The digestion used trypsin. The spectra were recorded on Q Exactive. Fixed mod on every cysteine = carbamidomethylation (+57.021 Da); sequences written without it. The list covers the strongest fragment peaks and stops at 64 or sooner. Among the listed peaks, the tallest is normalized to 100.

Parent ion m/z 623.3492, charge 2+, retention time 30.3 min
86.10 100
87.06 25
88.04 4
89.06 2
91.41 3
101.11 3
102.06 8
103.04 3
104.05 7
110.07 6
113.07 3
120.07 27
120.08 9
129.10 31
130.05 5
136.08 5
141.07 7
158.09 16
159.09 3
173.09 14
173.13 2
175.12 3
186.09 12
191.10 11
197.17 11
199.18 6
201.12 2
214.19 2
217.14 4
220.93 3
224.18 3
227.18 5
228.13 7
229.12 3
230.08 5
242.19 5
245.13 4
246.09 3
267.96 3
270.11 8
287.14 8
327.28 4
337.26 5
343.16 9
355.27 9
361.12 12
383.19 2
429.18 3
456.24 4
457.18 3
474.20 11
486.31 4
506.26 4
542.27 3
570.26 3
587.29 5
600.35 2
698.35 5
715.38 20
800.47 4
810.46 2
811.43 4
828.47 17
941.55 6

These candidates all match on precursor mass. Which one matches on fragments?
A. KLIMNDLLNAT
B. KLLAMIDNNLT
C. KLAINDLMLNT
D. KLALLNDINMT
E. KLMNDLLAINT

A (KLIMNDLLNAT).

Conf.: high, 99%
Annotation:
120.07 y1
191.10 y2
242.19 b2
355.27 b3
486.31 b4
600.35 b5
715.38 b6
828.47 b7
941.55 b8
102.06 y1-H2O
173.09 y2-H2O
287.14 y3-H2O
224.18 b2-H2O
337.26 b3-H2O
698.35 b6-NH3
811.43 b7-NH3
101.11 a1
214.19 a2
327.28 a3
800.47 a7
158.09 NA-CO internal
186.09 NA internal
199.18 LI-CO internal
201.12 DL-CO internal
217.14 IM-CO internal
227.18 LI internal
228.13 LN internal
229.12 DL internal
230.08 ND internal
245.13 IM internal
246.09 MN internal
343.16 NDL internal
361.12 MND internal
456.24 NDLL internal
474.20 IMND internal
86.10 Imm-L/I
87.06 Imm-N
88.04 Imm-D
104.05 Imm-M